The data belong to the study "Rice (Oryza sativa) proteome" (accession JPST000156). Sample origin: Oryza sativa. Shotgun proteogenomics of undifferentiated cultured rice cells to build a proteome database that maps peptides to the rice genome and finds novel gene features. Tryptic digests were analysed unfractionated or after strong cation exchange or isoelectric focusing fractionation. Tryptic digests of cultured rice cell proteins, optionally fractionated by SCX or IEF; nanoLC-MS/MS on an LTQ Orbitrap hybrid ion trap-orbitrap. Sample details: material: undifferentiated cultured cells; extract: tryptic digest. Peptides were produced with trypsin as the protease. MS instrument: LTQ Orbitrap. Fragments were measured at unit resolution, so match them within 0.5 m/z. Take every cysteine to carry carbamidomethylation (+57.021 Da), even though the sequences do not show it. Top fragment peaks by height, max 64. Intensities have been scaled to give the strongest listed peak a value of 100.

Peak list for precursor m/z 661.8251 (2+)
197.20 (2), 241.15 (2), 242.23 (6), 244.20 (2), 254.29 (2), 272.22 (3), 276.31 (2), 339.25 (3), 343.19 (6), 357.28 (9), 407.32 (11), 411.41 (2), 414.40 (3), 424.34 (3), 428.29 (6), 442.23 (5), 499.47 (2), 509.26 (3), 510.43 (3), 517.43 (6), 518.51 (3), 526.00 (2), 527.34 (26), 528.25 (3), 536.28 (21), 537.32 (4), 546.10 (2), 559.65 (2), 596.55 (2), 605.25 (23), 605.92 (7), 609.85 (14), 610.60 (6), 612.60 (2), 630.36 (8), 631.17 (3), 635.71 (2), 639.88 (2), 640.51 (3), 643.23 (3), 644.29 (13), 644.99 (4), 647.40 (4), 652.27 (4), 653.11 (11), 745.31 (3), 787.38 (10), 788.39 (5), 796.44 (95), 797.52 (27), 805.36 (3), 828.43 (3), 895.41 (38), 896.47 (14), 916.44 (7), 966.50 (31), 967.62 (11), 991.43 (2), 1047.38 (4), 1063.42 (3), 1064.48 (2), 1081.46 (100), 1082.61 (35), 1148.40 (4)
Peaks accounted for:
ion	m/z
y9	1081.46
y6	796.44
y7	895.41
y9 isotope	1082.61
y8	966.50
y6 isotope	797.52
b5	527.34
y10++	605.25
y4	536.28
y7 isotope	896.47
y3	407.32
y8 isotope	967.62
parent-H2O++	653.11
b7	787.38
b3	357.28
a6	630.36
b8	916.44
b4	428.29
b2	242.23
b7 isotope	788.39
y5-H2O	647.40
b9	1047.38
y4 isotope	537.32
b5-H2O	509.26
b3-H2O	339.25
b6-H2O	640.51
b5 isotope	528.25
y9-H2O	1063.42
y2	276.31
Proposed peptide: LKDAVMEEMTR
Confidence: confident, 99%
Not ruled out: none
Mods: none
Monoisotopic mass: 1321.6370 Da
Precursor mass error: -1.0 ppm
Backbone bonds with an ion: 8 of 10
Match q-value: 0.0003
Neutral mass: 1321.636 Da
Order not fixed by the main ion series: M6-E7, T10-R11